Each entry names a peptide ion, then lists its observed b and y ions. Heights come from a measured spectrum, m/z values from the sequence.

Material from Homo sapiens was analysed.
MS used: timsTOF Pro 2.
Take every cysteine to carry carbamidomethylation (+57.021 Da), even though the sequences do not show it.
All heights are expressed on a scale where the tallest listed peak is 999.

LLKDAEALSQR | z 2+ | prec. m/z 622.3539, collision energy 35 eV
303.178	207	y2
355.270	99	b3
390.210	486	y3
470.297	252	b4
503.294	747	y4
541.334	207	b5
574.331	702	y5
703.373	216	y6
741.414	279	b7
774.410	999	y7
889.437	423	y8
1017.532	369	y9
1130.616	90	y10

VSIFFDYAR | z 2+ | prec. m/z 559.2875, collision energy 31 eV
300.192	158	b3
409.219	999	y3
524.246	180	y4
671.315	293	y5
818.383	751	y6
931.467	173	y7
1018.499	90	y8

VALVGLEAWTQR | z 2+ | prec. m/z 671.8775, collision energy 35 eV
284.197	601	b3
303.178	213	y2
383.265	333	b4
404.225	231	y3
440.287	398	b5
590.305	999	y4
661.342	453	y5
682.413	333	b7
753.451	240	b8
790.384	351	y6
903.468	888	y7
960.490	768	y8
1059.558	250	y9
1172.642	324	y10

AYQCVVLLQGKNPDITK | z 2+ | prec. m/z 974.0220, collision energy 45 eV
361.245	524	y3
363.166	639	b3
573.324	966	y5
622.265	393	b5
687.367	180	y6
721.334	606	b6
834.418	655	b7
872.484	802	y8
1000.542	999	y9
1075.560	180	b9
1226.710	524	y11
1374.720	197	b12
1586.800	180	b14

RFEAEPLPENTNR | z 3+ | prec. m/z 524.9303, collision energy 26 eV
365.678	428	y6^2+
365.680	383	b6^2+
433.219	448	b3
504.252	370	y4
504.257	389	b4
633.295	480	y5
633.299	999	b5
635.307	84	y11^2+
730.348	422	y6
730.352	513	b6
843.432	156	y7
843.436	298	b7

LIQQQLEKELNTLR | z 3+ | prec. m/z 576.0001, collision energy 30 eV
503.294	753	y4
616.378	639	y5
622.354	704	y10^2+
669.375	999	b11^2+
686.383	852	y11^2+
724.435	393	b6
745.420	573	y6
806.954	442	y13^2+
873.515	360	y7
1110.615	180	b9